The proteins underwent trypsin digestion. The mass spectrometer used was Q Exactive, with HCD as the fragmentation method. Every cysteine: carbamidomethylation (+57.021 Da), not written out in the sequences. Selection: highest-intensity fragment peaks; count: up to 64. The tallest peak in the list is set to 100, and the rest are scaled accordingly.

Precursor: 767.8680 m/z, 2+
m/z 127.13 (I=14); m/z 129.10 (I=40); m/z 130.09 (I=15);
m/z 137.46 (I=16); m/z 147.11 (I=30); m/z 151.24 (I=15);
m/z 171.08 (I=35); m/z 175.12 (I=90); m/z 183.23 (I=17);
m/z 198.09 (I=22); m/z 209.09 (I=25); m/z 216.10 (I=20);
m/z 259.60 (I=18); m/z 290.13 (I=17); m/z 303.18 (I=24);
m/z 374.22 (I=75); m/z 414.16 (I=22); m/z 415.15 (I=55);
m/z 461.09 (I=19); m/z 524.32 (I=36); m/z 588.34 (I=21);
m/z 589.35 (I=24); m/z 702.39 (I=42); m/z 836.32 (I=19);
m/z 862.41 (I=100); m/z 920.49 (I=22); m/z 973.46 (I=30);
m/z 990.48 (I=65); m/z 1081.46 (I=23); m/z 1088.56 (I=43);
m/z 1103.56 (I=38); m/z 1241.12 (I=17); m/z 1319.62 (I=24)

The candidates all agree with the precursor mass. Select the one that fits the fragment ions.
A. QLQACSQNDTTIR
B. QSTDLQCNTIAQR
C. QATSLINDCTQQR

Option: B; peptide: QSTDLQCNTIAQR. b and y ions that find a matching peak: 1 for A, 10 for B and 2 for C.

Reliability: near certain
Peak labels: y1 at 175.12, y2 at 303.18, y3 at 374.22, y5 at 588.34, y6 at 702.39, y7 at 862.41, y8 at 990.48, y9 at 1103.56, y11 at 1319.62, b2 at 216.10, y8-NH3 at 973.46, b2-H2O at 198.09, b4-H2O at 414.16, b4-NH3 at 415.15